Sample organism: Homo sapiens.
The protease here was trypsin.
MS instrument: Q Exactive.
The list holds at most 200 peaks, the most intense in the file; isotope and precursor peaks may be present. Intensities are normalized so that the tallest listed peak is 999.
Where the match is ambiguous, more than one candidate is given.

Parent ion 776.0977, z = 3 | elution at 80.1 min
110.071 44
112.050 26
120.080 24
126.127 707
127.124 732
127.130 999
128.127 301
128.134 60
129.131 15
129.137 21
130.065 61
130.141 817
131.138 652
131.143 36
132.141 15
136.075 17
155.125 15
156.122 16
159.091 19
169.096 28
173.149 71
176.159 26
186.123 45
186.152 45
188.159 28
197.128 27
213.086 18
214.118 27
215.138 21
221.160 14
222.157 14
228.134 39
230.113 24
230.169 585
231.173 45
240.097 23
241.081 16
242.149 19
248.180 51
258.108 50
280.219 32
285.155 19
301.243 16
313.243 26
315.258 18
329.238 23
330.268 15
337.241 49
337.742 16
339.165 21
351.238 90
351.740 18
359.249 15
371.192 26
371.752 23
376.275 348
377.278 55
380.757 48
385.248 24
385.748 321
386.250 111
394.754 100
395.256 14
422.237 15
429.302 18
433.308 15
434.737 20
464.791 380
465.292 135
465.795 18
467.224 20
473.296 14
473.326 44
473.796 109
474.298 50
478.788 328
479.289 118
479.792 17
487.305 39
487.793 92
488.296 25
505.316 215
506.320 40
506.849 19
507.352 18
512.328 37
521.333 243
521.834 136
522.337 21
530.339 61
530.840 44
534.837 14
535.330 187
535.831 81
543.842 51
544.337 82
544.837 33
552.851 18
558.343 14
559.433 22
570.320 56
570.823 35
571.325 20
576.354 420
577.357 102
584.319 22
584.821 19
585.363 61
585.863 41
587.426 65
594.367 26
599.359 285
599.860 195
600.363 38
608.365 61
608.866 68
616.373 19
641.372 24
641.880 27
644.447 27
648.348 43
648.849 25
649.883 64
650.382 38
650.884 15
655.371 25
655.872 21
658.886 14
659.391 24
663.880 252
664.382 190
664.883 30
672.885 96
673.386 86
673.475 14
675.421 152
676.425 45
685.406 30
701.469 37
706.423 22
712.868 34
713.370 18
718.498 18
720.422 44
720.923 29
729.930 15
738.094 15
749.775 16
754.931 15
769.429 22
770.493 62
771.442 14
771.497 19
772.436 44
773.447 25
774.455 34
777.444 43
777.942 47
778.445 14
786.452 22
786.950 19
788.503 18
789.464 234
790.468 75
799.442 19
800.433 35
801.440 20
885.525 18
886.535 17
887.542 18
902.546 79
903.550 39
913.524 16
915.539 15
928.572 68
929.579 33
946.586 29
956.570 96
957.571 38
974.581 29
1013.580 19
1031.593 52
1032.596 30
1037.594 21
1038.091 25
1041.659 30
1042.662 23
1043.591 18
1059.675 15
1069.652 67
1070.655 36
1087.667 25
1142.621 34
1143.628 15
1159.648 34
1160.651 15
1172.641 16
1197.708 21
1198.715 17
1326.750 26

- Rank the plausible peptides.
  [+229.1629]-K[+229.1629]GGS[+79.9663]WIQEINVAEK[+229.1629]
P(correct): 99%
Other contenders: none close

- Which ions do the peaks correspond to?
  126.127 -> tag reporter | 127.124 -> tag reporter | 127.130 -> tag reporter | 128.127 -> tag reporter | 128.134 -> tag reporter | 129.131 -> tag reporter | 129.137 -> tag reporter | 130.141 -> tag reporter | 131.138 -> tag reporter | 131.143 -> tag reporter | 132.141 -> tag reporter iso1 | 159.091 -> imm W | 186.123 -> internal NV-CO | 214.118 -> internal NV | 228.134 -> internal IN | 230.113 -> internal QE-CO | 230.169 -> intact tag | 231.173 -> intact tag iso1 | 240.097 -> internal QE-H2O | 242.149 -> internal IQ | 258.108 -> internal QE | 285.155 -> internal NVA | 351.238 -> b3(2+) | 351.740 -> b3(2+) iso1 | 359.249 -> y1-NH3 | 371.192 -> internal IQE | 376.275 -> y1 | 377.278 -> y1 iso1 | 385.748 -> b4-H3PO4(2+) | 386.250 -> b4-H3PO4(2+) iso1 | 434.737 -> b4(2+) | 478.788 -> b5-H3PO4(2+) | 479.289 -> b5-H3PO4(2+) iso1 | 479.792 -> b5-H3PO4(2+) iso2 | 487.305 -> y2-H2O | 505.316 -> y2 | 506.320 -> y2 iso1 | 535.330 -> b6-H3PO4(2+) | 535.831 -> b6-H3PO4(2+) iso1 | 558.343 -> y3-H2O | 559.433 -> a1 | 576.354 -> y3 | 577.357 -> y3 iso1 | 584.319 -> b6(2+) | 584.821 -> b6(2+) iso1 | 587.426 -> b1 | 599.359 -> b7-H3PO4(2+) | 599.860 -> b7-H3PO4(2+) iso1 | 600.363 -> b7-H3PO4(2+) iso2 | 644.447 -> b2 | 648.348 -> b7(2+) | 648.849 -> b7(2+) iso1 | 663.880 -> b8-H3PO4(2+) | 664.382 -> b8-H3PO4(2+) iso1 | 664.883 -> b8-H3PO4(2+) iso2 | 673.475 -> a3 | 675.421 -> y4 | 676.425 -> y4 iso1 | 701.469 -> b3 | 712.868 -> b8(2+) | 713.370 -> b8(2+) iso1 | 720.422 -> b9-H3PO4(2+) | 720.923 -> b9-H3PO4(2+) iso1 | 770.493 -> b4-H3PO4 | 771.497 -> b4-H3PO4 iso1 | 772.436 -> y5-NH3 | 789.464 -> y5 | 790.468 -> y5 iso1 | 885.525 -> y6-NH3 | 886.535 -> y6-NH3 iso1 | 887.542 -> y6-NH3 iso2 | 902.546 -> y6 | 903.550 -> y6 iso1 | 956.570 -> b5-H3PO4 | 957.571 -> b5-H3PO4 iso1 | 1013.580 -> y7-H2O | 1031.593 -> y7 | 1032.596 -> y7 iso1 | 1069.652 -> b6-H3PO4 | 1070.655 -> b6-H3PO4 iso1 | 1142.621 -> y8-NH3 | 1143.628 -> y8-NH3 iso1 | 1159.648 -> y8 | 1160.651 -> y8 iso1 | 1197.708 -> b7-H3PO4 | 1198.715 -> b7-H3PO4 iso1 | 1326.750 -> b8-H3PO4

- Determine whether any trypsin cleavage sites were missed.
  missed=1; after K1.

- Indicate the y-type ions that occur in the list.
  y1, y2, y3, y4, y5, y6, y7 and y8.